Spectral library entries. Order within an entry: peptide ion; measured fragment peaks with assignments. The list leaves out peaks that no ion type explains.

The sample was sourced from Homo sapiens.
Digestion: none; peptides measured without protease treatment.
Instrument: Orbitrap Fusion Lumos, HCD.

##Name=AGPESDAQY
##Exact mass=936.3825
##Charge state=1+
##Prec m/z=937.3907
       mz Abundance       ion
=============================
  226.118        37        b3
  274.103        19 internal SDA
  284.124        43 internal GPE
  292.129        27    y2-H2O
  296.124        26 internal PES-H2O
  314.134        67 internal PES
  315.129        15 internal DAQ
  327.166        36        a4
  337.151        18    b4-H2O
  355.161        34        b4
  371.157        21 internal GPES
  402.163        16 internal SDAQ
  429.162       100 internal PESD
  442.195        16        b5
  500.198        26 internal PESDA
  539.211        60    b6-H2O
  557.220        57        b6
  583.237        29        y5
  610.248        50    b7-H2O
  628.255        70        b7
  738.310        21    b8-H2O
  756.316        32        b8
  809.333        33        y7
How sure: confident, 99%